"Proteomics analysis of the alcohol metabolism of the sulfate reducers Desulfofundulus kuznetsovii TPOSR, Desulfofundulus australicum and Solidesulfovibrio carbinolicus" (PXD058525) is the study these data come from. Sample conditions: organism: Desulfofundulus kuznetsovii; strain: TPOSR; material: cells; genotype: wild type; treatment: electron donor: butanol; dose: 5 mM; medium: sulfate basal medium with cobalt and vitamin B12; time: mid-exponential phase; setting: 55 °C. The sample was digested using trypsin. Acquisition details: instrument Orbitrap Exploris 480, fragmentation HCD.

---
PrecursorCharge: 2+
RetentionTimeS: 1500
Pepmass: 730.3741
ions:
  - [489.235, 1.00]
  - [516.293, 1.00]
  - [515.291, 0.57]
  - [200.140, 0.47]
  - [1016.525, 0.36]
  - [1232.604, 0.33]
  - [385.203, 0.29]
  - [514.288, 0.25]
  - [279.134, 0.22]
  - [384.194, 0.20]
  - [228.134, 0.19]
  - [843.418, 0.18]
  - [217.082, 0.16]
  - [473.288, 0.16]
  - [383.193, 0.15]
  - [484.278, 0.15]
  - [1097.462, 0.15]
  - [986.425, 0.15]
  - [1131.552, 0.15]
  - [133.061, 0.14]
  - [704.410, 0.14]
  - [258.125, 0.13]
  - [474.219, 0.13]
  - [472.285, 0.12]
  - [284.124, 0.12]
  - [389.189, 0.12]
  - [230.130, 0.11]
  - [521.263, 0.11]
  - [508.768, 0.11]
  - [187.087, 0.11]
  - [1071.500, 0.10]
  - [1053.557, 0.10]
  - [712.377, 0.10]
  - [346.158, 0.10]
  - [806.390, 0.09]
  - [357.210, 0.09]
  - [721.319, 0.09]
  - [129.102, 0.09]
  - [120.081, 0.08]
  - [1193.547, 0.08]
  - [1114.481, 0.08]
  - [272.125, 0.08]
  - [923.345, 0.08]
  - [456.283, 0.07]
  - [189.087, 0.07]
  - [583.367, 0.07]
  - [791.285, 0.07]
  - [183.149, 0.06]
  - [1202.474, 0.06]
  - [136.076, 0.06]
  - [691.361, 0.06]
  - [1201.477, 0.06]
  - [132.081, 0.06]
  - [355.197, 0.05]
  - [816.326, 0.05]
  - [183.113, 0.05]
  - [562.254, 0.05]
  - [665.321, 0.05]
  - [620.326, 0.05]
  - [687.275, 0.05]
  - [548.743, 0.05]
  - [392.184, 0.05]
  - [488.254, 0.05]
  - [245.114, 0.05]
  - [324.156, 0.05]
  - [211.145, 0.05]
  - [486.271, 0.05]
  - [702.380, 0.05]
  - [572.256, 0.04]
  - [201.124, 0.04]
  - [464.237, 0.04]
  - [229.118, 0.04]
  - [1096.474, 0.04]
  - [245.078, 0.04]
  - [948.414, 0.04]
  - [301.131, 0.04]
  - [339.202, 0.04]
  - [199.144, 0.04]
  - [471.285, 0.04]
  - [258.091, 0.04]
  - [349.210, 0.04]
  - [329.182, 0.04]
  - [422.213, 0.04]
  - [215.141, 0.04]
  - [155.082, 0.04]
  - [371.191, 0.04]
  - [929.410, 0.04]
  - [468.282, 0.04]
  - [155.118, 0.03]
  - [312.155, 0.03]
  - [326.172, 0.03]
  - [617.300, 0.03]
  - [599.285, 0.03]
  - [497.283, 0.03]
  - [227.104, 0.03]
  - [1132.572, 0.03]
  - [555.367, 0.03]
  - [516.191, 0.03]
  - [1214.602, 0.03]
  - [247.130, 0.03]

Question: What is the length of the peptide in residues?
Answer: It has 14 residues.

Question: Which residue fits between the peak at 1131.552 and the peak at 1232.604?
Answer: Gap: 101.052 | Match: threonine (T) | Residue mass: 101.048

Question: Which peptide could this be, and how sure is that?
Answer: NITDPLDAVGN(+0.98)TTK
Match probability: 0.90

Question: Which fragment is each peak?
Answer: 349.210 = y3 | 464.237 = y4 | 521.263 = y5 | 620.326 = y6 | 691.361 = y7 | 806.390 = y8 | 1016.525 = y10 | 508.768 = y10^2 | 1131.552 = y11 | 1232.604 = y12 | 228.134 = b2 | 329.182 = b3 | 129.102 = y1-H2O | 1214.602 = y12-H2O | 312.155 = b3-NH3 | 200.140 = a2